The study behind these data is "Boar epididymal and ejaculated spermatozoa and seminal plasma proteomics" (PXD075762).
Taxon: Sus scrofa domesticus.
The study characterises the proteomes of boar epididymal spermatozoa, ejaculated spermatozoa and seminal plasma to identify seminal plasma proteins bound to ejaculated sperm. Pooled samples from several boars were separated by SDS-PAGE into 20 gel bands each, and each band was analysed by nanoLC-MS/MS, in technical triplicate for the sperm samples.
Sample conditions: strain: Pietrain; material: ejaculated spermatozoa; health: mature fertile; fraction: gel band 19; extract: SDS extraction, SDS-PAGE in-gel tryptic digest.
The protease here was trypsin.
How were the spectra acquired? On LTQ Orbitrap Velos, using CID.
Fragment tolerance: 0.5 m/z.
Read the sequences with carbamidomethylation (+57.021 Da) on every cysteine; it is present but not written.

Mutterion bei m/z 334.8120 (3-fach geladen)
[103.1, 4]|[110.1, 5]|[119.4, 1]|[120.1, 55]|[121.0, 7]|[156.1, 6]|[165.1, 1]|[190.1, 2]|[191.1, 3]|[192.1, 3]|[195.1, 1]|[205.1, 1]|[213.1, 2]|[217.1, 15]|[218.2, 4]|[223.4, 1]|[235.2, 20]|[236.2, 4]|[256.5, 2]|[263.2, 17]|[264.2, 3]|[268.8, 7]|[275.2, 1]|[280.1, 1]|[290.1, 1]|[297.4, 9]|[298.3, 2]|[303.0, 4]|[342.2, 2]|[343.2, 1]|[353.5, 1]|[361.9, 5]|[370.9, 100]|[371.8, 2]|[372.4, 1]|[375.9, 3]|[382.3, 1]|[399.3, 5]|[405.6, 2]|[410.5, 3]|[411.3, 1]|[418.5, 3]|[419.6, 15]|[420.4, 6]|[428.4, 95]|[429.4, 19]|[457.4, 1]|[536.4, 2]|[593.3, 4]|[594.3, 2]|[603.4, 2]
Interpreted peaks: 156.1 y1; 399.3 y3; 536.4 y4; 268.8 y4²⁺; 593.3 y5; 297.4 y5²⁺; 370.9 y6²⁺; 428.4 y7²⁺; 263.2 b2; 419.6 y7-H2O²⁺; 235.2 a2; 110.1 H immonium; 120.1 F immonium
Top hit: FDFGHWGH, almost certain, 99%
Matched intensity: 74%; Cleavages seen: 6 of 7; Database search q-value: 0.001; Order taken from the database: W6-G7